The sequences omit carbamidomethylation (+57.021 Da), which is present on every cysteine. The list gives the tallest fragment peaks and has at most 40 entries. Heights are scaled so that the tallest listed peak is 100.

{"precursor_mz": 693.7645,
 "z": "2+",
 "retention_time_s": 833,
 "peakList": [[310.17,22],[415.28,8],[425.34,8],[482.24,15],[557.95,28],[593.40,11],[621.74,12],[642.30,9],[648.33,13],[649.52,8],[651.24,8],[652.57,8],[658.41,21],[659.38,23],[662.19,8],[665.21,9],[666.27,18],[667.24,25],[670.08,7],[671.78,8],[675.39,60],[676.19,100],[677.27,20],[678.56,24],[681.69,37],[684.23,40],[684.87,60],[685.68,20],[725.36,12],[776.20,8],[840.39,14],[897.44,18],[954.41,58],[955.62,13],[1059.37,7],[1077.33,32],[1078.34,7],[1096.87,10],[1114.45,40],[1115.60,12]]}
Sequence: GSGACGGDNEGDYK
Match probability: 0.99
Calculated monoisotopic mass: 1385.5154 Da
Error: -0.7 ppm
Backbone bonds with an ion: 12 of 13
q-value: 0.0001
Observed mass: 1385.514 Da
What each peak is: 310.17 [y2], 425.34 [y3], 482.24 [y4], 725.36 [y6], 840.39 [y7], 897.44 [y8], 954.41 [y9], 1114.45 [y10], 557.95 [y10^2], 593.40 [y11^2], 621.74 [y12^2], 665.21 [y13^2], 662.19 [b8], 776.20 [b9], 1077.33 [b12], 415.28 [b5-18], 1059.37 [b12-18], 684.87 [precursor-18^2], 1078.34 [b12 M+1], 1115.60 [y10 M+1]

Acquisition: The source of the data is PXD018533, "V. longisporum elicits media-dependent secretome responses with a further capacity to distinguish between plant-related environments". The sample is from Verticillium longisporum. Conditions of this sample: strain: Vl43; material: culture supernatant (exoproteome); medium: simulated xylem medium; time: 4 days in test medium after 4 days pre-culture. Proteins were cut into peptides with trypsin. Spectra from LTQ Orbitrap Velos, fragmentation method CID. Fragment masses are of low resolution, good to about 0.5 m/z.